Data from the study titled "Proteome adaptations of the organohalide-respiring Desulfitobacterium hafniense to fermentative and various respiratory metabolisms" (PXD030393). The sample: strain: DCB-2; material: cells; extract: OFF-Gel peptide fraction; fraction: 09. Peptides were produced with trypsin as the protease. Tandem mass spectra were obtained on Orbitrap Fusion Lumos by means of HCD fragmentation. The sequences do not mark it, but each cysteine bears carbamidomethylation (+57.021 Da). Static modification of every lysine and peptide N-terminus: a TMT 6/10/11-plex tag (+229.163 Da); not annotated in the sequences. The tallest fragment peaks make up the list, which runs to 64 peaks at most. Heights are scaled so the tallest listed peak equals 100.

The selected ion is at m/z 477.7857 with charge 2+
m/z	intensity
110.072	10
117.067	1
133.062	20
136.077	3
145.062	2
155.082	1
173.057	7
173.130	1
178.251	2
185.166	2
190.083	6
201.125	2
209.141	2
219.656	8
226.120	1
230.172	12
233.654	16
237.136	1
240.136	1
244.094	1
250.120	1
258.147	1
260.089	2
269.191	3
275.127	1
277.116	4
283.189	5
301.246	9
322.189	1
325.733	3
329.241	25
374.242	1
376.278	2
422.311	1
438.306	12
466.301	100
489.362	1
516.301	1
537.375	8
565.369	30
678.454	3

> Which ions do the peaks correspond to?
ion	m/z
y1	133.062
y2	190.083
y3	277.116
b1	329.241
b2	466.301
b3	565.369
b4	678.454
y2-NH3	173.057
y3-NH3	260.089
b5-H2O²⁺	374.242
a1	301.246
a2	438.306
a3	537.375
int. SG-CO	117.067
int. SG	145.062
int. IS-CO	173.130
int. IS	201.125
int. HV-CO	209.141
int. HV	237.136
int. ISG-H2O	240.136
int. ISG	258.147
immonium H	110.072
whole tag	230.172

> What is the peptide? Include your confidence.
VHVISGN
Estimated probability: 0.98
Competing matches: -

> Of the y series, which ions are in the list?
y1, y2 and y3.

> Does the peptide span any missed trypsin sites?
No, none.

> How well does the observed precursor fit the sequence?
The computed m/z is 477.7821; the error is therefore +7.5 ppm.

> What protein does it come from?
AAA ATPase (Dhaf_0648, B8FVS7), residues 89 to 95.